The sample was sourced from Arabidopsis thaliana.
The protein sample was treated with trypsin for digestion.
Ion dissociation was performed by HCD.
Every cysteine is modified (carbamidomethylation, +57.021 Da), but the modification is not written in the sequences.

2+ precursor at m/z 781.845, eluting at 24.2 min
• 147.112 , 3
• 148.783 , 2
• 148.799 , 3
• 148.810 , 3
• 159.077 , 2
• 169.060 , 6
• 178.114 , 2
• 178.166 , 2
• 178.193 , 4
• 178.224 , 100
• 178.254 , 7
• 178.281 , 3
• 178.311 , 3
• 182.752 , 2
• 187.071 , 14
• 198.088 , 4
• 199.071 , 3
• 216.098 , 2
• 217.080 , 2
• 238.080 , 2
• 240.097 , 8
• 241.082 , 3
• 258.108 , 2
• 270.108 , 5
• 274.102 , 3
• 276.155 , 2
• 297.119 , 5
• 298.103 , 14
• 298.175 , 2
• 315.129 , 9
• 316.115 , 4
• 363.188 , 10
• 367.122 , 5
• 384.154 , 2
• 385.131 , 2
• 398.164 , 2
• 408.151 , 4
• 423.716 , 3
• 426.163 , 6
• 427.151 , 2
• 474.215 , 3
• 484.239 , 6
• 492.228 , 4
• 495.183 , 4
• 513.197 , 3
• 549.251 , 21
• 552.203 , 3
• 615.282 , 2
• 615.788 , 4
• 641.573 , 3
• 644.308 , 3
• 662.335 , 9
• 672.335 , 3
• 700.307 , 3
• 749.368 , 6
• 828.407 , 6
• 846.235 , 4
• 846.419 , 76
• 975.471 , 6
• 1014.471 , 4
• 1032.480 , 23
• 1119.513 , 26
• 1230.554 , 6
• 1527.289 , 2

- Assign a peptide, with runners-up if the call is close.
  1. EGEQSGEPSLGESEK	high

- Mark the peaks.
  y1 (147.112); y2 (276.155); y3 (363.188); y4 (492.228); y5 (549.251); y6 (662.335); y7 (749.368); y8 (846.419); y8++ (423.716); y9 (975.471); y10 (1032.480); y11 (1119.513); b2 (187.071); b3 (316.115); y4-H2O (474.215); y8-H2O (828.407); y10-H2O (1014.471); y12-NH3 (1230.554); y12-H2O++ (615.282); y12-NH3++ (615.788); b2-H2O (169.060); b3-H2O (298.103); b4-H2O (426.163); b4-NH3 (427.151); b5-H2O (513.197); a2 (159.077); QS-H2O internal (198.088); ES-H2O internal (199.071); QS internal (216.098); ES internal (217.080); EQ-H2O internal (240.097); EQ internal (258.108); SGE internal (274.102); GEQ-H2O internal (297.119); PSL internal (298.175); GEQ internal (315.129); PSLGE internal (484.239)

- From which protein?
  DCD (Development and Cell Death) domain protein (At2g32910, F4IUS3), residues 144 to 158 (other genes whose proteins hold it: 3).

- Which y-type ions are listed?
  y1, y2, y3, y4, y5, y6, y7, y8, y9, y10 and y11.

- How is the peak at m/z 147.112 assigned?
  m/z: 147.112 | Ion: y1 | Description: the last residue (K), charge 1+

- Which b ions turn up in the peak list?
  b2 and b3.